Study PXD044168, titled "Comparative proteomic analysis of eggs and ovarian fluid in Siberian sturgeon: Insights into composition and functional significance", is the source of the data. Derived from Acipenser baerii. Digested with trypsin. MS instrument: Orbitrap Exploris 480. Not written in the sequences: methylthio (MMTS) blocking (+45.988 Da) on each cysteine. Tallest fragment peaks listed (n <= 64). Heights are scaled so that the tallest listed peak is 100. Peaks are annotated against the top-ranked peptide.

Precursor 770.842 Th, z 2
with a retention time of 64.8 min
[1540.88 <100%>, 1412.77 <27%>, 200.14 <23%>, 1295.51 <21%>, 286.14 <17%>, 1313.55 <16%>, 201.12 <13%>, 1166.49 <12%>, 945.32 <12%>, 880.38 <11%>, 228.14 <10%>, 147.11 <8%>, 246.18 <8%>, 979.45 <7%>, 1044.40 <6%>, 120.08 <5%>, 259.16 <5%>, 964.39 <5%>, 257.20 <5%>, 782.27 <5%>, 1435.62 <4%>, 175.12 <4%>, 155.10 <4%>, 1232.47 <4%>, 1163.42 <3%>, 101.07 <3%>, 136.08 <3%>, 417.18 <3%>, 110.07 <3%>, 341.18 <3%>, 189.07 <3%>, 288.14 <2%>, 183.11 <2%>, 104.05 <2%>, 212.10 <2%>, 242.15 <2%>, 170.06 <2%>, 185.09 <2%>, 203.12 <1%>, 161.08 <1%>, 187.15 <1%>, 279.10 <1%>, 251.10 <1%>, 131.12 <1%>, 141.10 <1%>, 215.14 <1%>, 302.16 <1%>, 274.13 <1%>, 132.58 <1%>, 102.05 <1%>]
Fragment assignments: 147.11 = y1+, 246.18 = y2+, 964.39 = y8+, 1166.49 = y10+, 1313.55 = y11+, 228.14 = b2+, 1295.51 = b11+, 200.14 = a2+, 120.08 = immonium F, 136.08 = immonium Y
Assignment: NIFTTPYTACDVK + a sodium ion in place of a proton (+21.982 Da) (site open)
How sure: low
Other candidates: none